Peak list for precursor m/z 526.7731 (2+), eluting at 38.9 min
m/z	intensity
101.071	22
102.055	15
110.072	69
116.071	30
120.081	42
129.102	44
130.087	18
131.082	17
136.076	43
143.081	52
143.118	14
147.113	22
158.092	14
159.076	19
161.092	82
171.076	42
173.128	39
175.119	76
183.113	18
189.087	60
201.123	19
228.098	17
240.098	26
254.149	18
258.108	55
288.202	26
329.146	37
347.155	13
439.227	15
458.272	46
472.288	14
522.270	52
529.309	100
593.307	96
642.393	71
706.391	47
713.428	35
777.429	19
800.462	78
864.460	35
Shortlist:
* TSSALASLM(+15.99)R 99%
Modifications: oxidation on M9 | Molecular formula: C42H77N13O16S | Theoretical neutral mass: 1051.5332 Da | Precursor error: -1.5 ppm | Protein match: FI23980p1 (Gpkow, Q9VES0)
Assigned peaks:
* 529.309 = y5-CH4SO
* 593.307 = y5
* 161.092 = a2
* 800.462 = y8-CH4SO
* 175.119 = y1
* 642.393 = y6-CH4SO
* 189.087 = b2
* 258.108 = b3-H2O
* 522.270 = y4
* 706.391 = y6
* 458.272 = y4-CH4SO
* 171.076 = b2-H2O
* 173.128 = int(SL-CO)
* 329.146 = b4-H2O
* 864.460 = y8
* 713.428 = y7-CH4SO
* 777.429 = y7
* 159.076 = int(SA)
* 201.123 = int(SL)
* 183.113 = int(SL-H2O)
* 131.082 = int(SA-CO)
* 158.092 = y1-NH3
* 347.155 = b4

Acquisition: The analysed material came from Drosophila melanogaster. The sample was digested using trypsin. Note that the data were acquired on Q Exactive with HCD fragmentation.